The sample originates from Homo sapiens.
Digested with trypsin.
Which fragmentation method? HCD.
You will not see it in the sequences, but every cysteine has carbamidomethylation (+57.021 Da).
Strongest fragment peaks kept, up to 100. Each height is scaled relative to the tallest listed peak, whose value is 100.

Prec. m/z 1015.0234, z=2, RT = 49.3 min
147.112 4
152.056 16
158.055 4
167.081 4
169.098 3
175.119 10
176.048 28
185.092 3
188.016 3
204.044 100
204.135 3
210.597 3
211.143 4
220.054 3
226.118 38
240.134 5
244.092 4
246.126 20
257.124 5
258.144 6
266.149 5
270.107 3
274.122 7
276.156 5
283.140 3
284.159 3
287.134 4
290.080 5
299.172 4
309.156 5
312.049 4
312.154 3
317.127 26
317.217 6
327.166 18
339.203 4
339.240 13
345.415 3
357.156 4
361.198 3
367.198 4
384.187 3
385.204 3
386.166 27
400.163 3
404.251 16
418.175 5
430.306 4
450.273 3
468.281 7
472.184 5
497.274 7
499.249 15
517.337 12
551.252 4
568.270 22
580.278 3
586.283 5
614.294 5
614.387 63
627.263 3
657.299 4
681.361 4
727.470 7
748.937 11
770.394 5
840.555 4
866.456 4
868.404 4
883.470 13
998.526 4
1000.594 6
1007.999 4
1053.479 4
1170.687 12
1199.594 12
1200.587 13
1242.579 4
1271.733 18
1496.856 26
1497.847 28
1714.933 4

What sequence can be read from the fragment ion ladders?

Precursor (2+) at m/z 1015.0234: neutral mass 2028.032 Da.

In the y series, reading runs from the C-terminus and begins at water plus a proton (19.018):
y1 147.112: +128.094 = K
y2 276.156: +129.044 = E
y3 404.251: +128.095 = K
y4 517.337: +113.086 = L/I
y5 614.387: +97.050 = P
y6 727.470: +113.083 = L/I
y7 840.555: +113.085 = L/I
y8 1000.594: +160.039 = C(+57.02)
y10 1170.687: +170.093 = a gap that fits A + V, or G + L/I (order open)
y11 1271.733: +101.046 = T
y13 1496.856: +225.123 = a gap that fits P + Q (order open)
Delta (MH+ - last y): 532.18 = an unassigned stretch

b ions, from the N-terminus, starting at a proton (1.007):
b1 204.044: +203.037 = C(+57.02) with the terminal +43.01
b2 317.127: +113.083 = L/I
b3 418.175: +101.048 = T

From b 418.175, y 1496.856 and the neutral mass: 115.02 = D

That gives [Carbamyl]-CLTD{225.123}T{170.093}CLLPLKEK; these steps do not settle the rest. I and L are not distinguished.

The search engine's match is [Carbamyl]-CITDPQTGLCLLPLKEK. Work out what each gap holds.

PQ weighs 225.111, for the gap of 225.123.
GL weighs 170.106, for the gap of 170.093.
Total: 2028.038 Da calculated, 2028.032 Da from the precursor.

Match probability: 99%
Assigned peaks:
147.112 → y(1)
276.156 → y(2)
404.251 → y(3)
517.337 → y(4)
614.387 → y(5)
727.470 → y(6)
840.555 → y(7)
1000.594 → y(8)
1170.687 → y(10)
1271.733 → y(11)
1496.856 → y(13)
748.937 → y(13)(2+)
204.044 → b(1)
317.127 → b(2)
418.175 → b(3)
258.144 → y(2)-18
400.163 → b(3)-18
176.048 → a(1)
211.143 → internal LP
226.118 → internal PQ
246.126 → internal LC-28
274.122 → internal LC
287.134 → internal QTG
309.156 → internal PQT-18
327.166 → internal PQT
339.240 → internal PLK
384.187 → internal PQTG
468.281 → internal PLKE
497.274 → internal PQTGL
657.299 → internal PQTGLC
1497.847 → y(13) 13C